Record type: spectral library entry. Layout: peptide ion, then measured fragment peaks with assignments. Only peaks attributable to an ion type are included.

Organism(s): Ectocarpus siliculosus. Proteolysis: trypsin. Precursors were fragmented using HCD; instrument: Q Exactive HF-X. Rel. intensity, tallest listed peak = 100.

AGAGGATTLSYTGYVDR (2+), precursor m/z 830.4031
960.44:100 <y8+>
1174.58:58 <y10+>
1275.62:56 <y11+>
1073.53:52 <y9+>
873.41:33 <y7+>
175.12:32 <y1+>
710.35:29 <y6+>
314.15:27 <b5+>
357.19:24 <a6+>
385.18:18 <b6+>
609.30:18 <y5+>
212.10:17 <GAT-H2O internal>
468.22:16 <b7-H2O+>
286.15:14 <a5+>
1346.66:14 <y12+>
257.12:14 <b4+>
186.09:13 <GAG internal>
136.08:13 <imm. Y>
569.27:12 <b8-H2O+>
367.17:12 <b6-H2O+>
1403.68:12 <y13+>
129.07:12 <b2+>
155.08:11 <AT-H2O internal>
821.90:10 <p-H2O++ isotope>
389.22:10 <y3+>
200.10:9 <b3+>
243.11:9 <GAGG internal>
821.40:9 <p-H2O++>
229.13:8 <a4+>
1460.71:8 <y14+>
552.28:8 <y4+>
290.15:7 <y2+>
682.36:7 <b9-H2O+>
141.07:5 <TG-H2O internal>
230.11:5 <GAT internal>
159.08:4 <TG internal>
1257.61:4 <y11-H2O+>
287.14:4 <GGAT internal>
942.43:4 <y8-H2O+>
173.09:3 <AT internal>
721.86:3 <y14-H2O++>
587.28:3 <b8+>
932.44:3 <b11-H2O+>
201.12:3 <LS internal>
296.14:3 <b5-H2O+>
215.14:3 <TL internal>
1156.56:3 <y10-H2O+>
Assignment confidence: 99%

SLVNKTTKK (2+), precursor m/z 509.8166
129.10:100 <y1-H2O+>
173.13:97 <a2+>
201.12:65 <b2+>
147.11:50 <y1+>
84.08:43 <imm. K-NH3>
719.44:38 <y6+>
818.51:38 <y7+>
86.10:29 <imm. L/I>
130.09:27 <y1-NH3+>
409.76:26 <y7++>
72.08:19 <imm. V>
300.19:10 <b3+>
605.40:9 <y5+>
477.30:9 <y4+>
466.30:7 <y8++>
360.23:6 <y6++>
376.25:6 <y3+>
500.82:5 <p-H2O++>
101.11:5 <imm. K>
459.30:5 <y4-H2O+>
801.48:5 <y7-NH3+>
87.06:5 <imm. N>
275.21:5 <y2+>
400.75:4 <y7-H2O++>
74.06:4 <imm. T>
Assignment confidence: 99%